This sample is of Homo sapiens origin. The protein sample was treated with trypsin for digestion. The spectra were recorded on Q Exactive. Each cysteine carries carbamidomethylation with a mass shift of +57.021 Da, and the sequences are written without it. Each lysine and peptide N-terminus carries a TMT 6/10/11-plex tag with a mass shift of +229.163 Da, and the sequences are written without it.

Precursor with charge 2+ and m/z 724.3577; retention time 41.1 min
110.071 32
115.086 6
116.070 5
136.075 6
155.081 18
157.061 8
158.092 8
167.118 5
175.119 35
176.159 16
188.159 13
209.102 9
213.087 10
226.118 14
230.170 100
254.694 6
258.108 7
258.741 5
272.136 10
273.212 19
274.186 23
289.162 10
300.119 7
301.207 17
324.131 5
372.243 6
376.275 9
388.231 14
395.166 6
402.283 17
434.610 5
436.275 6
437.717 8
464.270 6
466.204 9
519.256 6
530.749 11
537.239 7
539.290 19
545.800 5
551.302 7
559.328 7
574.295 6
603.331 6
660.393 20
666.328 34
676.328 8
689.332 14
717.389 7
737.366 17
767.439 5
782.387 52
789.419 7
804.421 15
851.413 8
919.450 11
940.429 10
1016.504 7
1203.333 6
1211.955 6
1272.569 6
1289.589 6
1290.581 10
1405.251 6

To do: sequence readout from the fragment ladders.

The uncharged mass of the precursor at m/z 724.3577 (2+) is 1446.701 Da.

y series read C-terminus first; origin at water plus a proton (19.018):
y1 175.119: +156.101 = R
y? 388.231: +213.112 = a gap that fits G + R, or N + V (order open)
y? 574.295: +186.064 = a gap that fits W, or A + D, or E + G (order open)
y? 782.387: +208.092 = a gap that fits A + H (order open)
From the last y ion up to MH+: 665.32 = unidentified residues

The b ladder begins at 1.007 (a proton) and is read from the N-terminus:
b1 301.207: +300.200 = A with the terminal +229.16
b2 464.270: +163.063 = Y
b3 551.302: +87.032 = S
b4 666.328: +115.026 = perhaps D
b5 737.366: +71.038 = A

Given the precursor mass, the b ion at 737.366 and the y ion at 574.295 break bonds that are 137.05 apart: H

Combined: AYS[115.026]AH[186.064][213.112]R. These steps give only the mass of each gap.

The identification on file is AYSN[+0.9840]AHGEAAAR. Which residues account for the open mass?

N[+0.9840] weighs 115.027, for the gap of 115.026.
GE weighs 186.064, for the gap of 186.064.
AAA weighs 213.111, for the gap of 213.112.
Peptide mass: 1446.705 Da (calculated).

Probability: 0.99
Fragment assignments: 175.12 is y(1), 388.23 is y(4), 574.30 is y(6), 782.39 is y(8), 301.21 is b(1), 464.27 is b(2), 551.30 is b(3), 666.33 is b(4), 737.37 is b(5), 437.72 is b(6)++, 530.75 is b(8)++, 158.09 is y(1)-NH3, 273.21 is a(1), 436.28 is a(2), 258.11 is int. GEA, 324.13 is int. N[+0.9840]AH, 395.17 is int. AHGE, 110.07 is immonium H, 136.08 is immonium Y, 230.17 is tag ion